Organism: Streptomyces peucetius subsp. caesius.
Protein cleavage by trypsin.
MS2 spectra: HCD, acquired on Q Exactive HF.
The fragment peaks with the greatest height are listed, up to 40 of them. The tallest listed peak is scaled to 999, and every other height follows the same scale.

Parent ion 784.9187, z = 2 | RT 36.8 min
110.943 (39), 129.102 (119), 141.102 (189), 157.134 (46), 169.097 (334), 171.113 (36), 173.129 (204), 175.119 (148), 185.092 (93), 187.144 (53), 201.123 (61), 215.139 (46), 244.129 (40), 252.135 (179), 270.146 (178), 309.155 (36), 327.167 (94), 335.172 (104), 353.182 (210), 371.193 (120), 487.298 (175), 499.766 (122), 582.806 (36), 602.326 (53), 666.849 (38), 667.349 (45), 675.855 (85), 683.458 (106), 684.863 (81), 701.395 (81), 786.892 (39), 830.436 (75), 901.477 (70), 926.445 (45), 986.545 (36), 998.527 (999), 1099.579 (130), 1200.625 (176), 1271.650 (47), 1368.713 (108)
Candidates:
1. TVPATTPAEVDAAVAR - firm, 99%
Theoretical neutral mass: 1567.8206 Da | Precursor mass error: +1.4 ppm | Matched intensity: 75% | Backbone bonds with an ion: 11 of 15 | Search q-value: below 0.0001 | Residues whose order the peaks leave open: T1-V2, A12-A15
Fragment ions: y10 998.527, int PA 169.097, a2 173.129, int PA-28 141.102, int PAT-18 252.135, int PAT 270.146, y12 1200.625, y5 487.298, y1 175.119, y11 1099.579, y10(2+) 499.766, int PATT 371.193, y14 1368.713, y14-18(2+) 675.855, y14(2+) 684.863, y7 701.395, y8 830.436, y9 901.477, b2 201.123, y6 602.326, y13 1271.650, int AV 171.113